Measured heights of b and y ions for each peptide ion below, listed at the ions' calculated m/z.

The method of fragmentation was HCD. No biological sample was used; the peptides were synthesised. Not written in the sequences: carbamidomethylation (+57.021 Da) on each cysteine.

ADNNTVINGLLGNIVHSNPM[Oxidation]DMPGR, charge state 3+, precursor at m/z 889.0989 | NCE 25
301.114 = 4 [b3+] / 329.193 = 8 [y3+] / 410.178 = 2 [y7++] /
415.157 = 7 [b4+] / 460.234 = 15 [y4+] / 516.205 = 15 [b5+] /
579.245 = 6 [y10++] / 615.273 = 8 [b6+] / 628.779 = 2 [y11++] /
728.357 = 4 [b7+] / 742.343 = 2 [y13++] / 770.853 = 13 [y14++] /
819.349 = 7 [y7+] / 827.395 = 13 [y15++] / 883.937 = 6 [y16++] /
912.448 = 29 [y17++] / 969.470 = 65 [y18++] / 1020.424 = 6 [y9+] /
1026.012 = 100 [y19++] / 1075.546 = 49 [y20++] / 1126.070 = 18 [y21++] /
1157.483 = 5 [y10+] / 1183.091 = 5 [y22++] / 1256.551 = 5 [y11+]

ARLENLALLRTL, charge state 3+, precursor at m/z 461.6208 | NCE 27
132.102 = 1 [y1+] / 233.150 = 1 [y2+] / 292.661 = 5 [b5++] /
308.213 = 8 [y5++] / 343.732 = 1 [y6++] / 349.203 = 9 [b6++] /
384.722 = 3 [b7++] / 389.251 = 12 [y3+] / 470.272 = 6 [b4+] /
502.335 = 56 [y4+] / 575.856 = 2 [b10++] / 584.315 = 61 [b5+] /
615.419 = 100 [y5+] / 626.380 = 1 [b11++] / 686.456 = 38 [y6+] /
697.399 = 46 [b6+] / 768.436 = 22 [b7+] / 881.520 = 2 [b8+]

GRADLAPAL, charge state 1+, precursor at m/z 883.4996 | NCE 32
214.130 = 11 [b2+] / 285.167 = 5 [b3+] / 300.192 = 47 [y3+] /
371.229 = 11 [y4+] / 400.194 = 100 [b4+] / 513.278 = 34 [b5+] /
584.315 = 41 [b6+] / 752.405 = 8 [b8+]

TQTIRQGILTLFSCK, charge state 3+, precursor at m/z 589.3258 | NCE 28
147.113 = 3 [y1+] / 230.114 = 30 [b2+] / 307.143 = 6 [y2+] /
327.668 = 1 [y5++] / 331.161 = 3 [b3+] / 378.191 = 2 [y6++] /
393.217 = 8 [b7++] / 394.175 = 14 [y3+] / 434.733 = 4 [y7++] /
449.759 = 11 [b8++] / 506.301 = 5 [b9++] / 541.244 = 37 [y4+] /
556.825 = 4 [b10++] / 600.346 = 2 [b5+] / 654.328 = 24 [y5+] /
661.866 = 5 [y11++] / 718.408 = 11 [y12++] / 755.376 = 37 [y6+] /
768.932 = 100 [y13++] / 785.426 = 13 [b7+] / 832.961 = 3 [y14++] /
868.460 = 22 [y7+] / 898.510 = 20 [b8+] / 981.544 = 1 [y8+] /
1011.595 = 6 [b9+] / 1112.642 = 2 [b10+]

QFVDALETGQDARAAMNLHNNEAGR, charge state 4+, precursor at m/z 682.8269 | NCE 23
276.134 = 18 [b2+] / 375.203 = 9 [b3+] / 399.186 = 3 [y7++] /
508.920 = 9 [y14+++] / 608.955 = 18 [y17+++] / 642.638 = 41 [y18+++] /
660.306 = 9 [y6+] / 685.652 = 100 [y19+++] / 723.347 = 71 [y20+++] /
747.026 = 44 [y21+++] / 762.876 = 3 [y14++] / 785.368 = 76 [y22+++] /
797.365 = 3 [y7+] / 818.391 = 53 [y23+++] / 867.414 = 12 [y24+++] /
963.453 = 6 [y18++]

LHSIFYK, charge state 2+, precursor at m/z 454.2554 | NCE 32
147.113 = 50 [y1+] / 251.150 = 86 [b2+] / 310.176 = 54 [y2+] /
338.182 = 27 [b3+] / 397.713 = 100 [y6++] / 451.266 = 7 [b4+] /
457.245 = 38 [y3+] / 570.329 = 16 [y4+] / 598.335 = 9 [b5+] /
657.361 = 72 [y5+] / 794.420 = 14 [y6+]

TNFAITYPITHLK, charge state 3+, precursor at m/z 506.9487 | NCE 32
147.113 = 5 [y1+] / 216.098 = 39 [b2+] / 260.197 = 6 [y2+] /
354.724 = 72 [y6++] / 363.166 = 17 [b3+] / 397.256 = 14 [y3+] /
434.203 = 17 [b4+] / 436.255 = 9 [y7++] / 486.779 = 1 [y8++] /
498.303 = 34 [y4+] / 543.321 = 3 [y9++] / 547.287 = 6 [b5+] /
578.840 = 1 [y10++] / 611.388 = 19 [y5+] / 630.325 = 7 [b11++] /
648.335 = 5 [b6+] / 708.440 = 100 [y6+] / 871.504 = 14 [y7+] /
972.551 = 18 [y8+] / 1085.635 = 4 [y9+] / 1156.672 = 2 [y10+]

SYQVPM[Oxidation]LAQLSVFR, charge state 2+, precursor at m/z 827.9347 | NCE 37
175.119 = 21 [y1+] / 251.103 = 86 [b2+] / 322.187 = 14 [y2+] /
379.161 = 100 [b3+] / 421.256 = 10 [y3+] / 478.230 = 7 [b4+] /
508.288 = 24 [y4+] / 589.324 = 21 [y10++] / 621.372 = 21 [y5+] /
749.430 = 28 [y6+] / 820.468 = 45 [y7+] / 933.552 = 48 [y8+] /
1080.587 = 7 [y9+] / 1177.640 = 48 [y10+] / 1276.708 = 3 [y11+]

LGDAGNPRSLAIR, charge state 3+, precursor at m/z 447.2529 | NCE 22
171.113 = 9 [b2+] / 286.140 = 4 [b3+] / 406.759 = 2 [y7++] /
463.780 = 1 [y8++] / 492.291 = 13 [y9++] / 527.809 = 19 [y10++] /
585.323 = 53 [y11++] / 613.834 = 100 [y12++]

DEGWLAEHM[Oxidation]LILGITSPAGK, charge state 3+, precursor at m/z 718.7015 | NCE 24
245.077 = 12 [b2+] / 372.224 = 6 [y4+] / 422.250 = 9 [y9++] /
459.256 = 12 [y5+] / 488.178 = 6 [b4+] / 543.221 = 9 [b9++] /
560.304 = 28 [y6+] / 599.763 = 38 [b10++] / 601.262 = 9 [b5+] /
656.306 = 31 [b11++] / 673.388 = 16 [y7+] / 677.382 = 3 [y13++] /
712.848 = 16 [b12++] / 730.409 = 100 [y8+] / 741.358 = 19 [b13++] /
777.421 = 28 [y15++] / 833.963 = 44 [y16++] / 843.493 = 78 [y9+] /
848.424 = 6 [b15++] / 955.514 = 34 [y18++] / 1085.436 = 3 [b9+] /
1198.520 = 22 [b10+] / 1311.604 = 16 [b11+]

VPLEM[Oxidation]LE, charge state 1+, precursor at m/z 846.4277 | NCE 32
148.060 = 6 [y1+] / 197.128 = 54 [b2+] / 261.145 = 19 [y2+] /
310.213 = 24 [b3+] / 408.180 = 33 [y3+] / 439.255 = 84 [b4+] /
537.222 = 15 [y4+] / 586.291 = 69 [b5+] / 650.307 = 5 [y5+] /
699.375 = 34 [b6+] / 747.359 = 100 [y6+]